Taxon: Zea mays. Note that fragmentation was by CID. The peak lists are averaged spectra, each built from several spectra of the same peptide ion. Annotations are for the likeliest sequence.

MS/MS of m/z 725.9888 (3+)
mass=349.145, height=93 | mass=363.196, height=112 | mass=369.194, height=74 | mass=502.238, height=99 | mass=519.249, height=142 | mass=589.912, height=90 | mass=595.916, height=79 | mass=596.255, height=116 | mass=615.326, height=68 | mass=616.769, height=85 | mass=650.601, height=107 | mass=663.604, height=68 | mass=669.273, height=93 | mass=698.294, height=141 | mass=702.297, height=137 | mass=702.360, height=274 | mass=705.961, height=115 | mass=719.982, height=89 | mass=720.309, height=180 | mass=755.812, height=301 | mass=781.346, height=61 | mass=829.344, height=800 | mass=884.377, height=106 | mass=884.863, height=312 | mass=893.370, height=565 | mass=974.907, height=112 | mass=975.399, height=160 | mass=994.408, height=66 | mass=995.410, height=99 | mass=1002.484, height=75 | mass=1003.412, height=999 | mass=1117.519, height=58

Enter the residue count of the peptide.
Residue count: 18.

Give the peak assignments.
y3 +HGR = 369.194; y5 +FV = 615.326; y6 +S = 702.360; y8 +YH = 1002.484; y9 +D = 1117.519; y10++ +D = 616.769; y11++ +Y = 698.294; y12++ +D = 755.812; y13++ +F = 829.344; y14++ +Q = 893.370; y15++ +Y = 974.907; y16++ +G = 1003.412; y16+++ = 669.273; y17+++ +V = 702.297; b5 = 519.249; b7 +FD = 781.346; y14-H2O++ = 884.377; y14-NH3++ = 884.863; y16-H2O++ = 994.408; parent-H2O+++ = 719.982; parent-NH3+++ = 720.309; int. GYQ = 349.145; y15++ M+1 = 975.399

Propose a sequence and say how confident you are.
{"AVGYQFDYDDYHSFVHGR": "99%"}